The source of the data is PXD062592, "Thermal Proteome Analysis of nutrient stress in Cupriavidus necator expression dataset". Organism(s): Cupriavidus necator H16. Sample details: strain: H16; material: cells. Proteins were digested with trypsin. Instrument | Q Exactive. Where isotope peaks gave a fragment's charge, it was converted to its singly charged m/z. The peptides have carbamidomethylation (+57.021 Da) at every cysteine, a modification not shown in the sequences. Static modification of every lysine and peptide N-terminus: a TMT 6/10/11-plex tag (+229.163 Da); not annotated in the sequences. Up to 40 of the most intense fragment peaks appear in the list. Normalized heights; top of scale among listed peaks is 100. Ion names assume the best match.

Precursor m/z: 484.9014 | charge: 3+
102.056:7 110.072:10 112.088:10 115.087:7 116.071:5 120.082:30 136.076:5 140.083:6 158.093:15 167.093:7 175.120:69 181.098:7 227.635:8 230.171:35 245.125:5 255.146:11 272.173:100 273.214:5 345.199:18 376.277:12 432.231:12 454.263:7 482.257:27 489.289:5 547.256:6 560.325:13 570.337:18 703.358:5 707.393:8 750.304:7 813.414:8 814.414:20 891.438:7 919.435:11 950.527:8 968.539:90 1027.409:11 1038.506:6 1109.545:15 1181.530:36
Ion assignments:
175.12  y1
272.17  y2
432.23  b2
547.26  b3
703.36  b4
919.44  b6
1181.53  b8
158.09  y1-NH3
255.15  y2-NH3
891.44  a6
102.06  imm. E
112.09  imm. R-NH3
120.08  imm. F
230.17  whole tag
Assignment: SDDRSEFDPR
Confidence in the match: confident, 99%
Other candidates: nothing close
Modified residues: only the fixed ones
Elemental formula: C57[13C]4H94N17[15N]O23
Calculated monoisotopic mass: 1451.6844 Da
Precursor error: -1.4 ppm
Explained intensity: 51%
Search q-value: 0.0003
Source protein: Fructose-bisphosphate aldolase, chromosomal (cbbAC, Q59100)
Neutral mass: 1451.682 Da
Peptide ends: one end was not made by the enzyme
Order taken from the database: S1-D2, S5-E6, F7-D8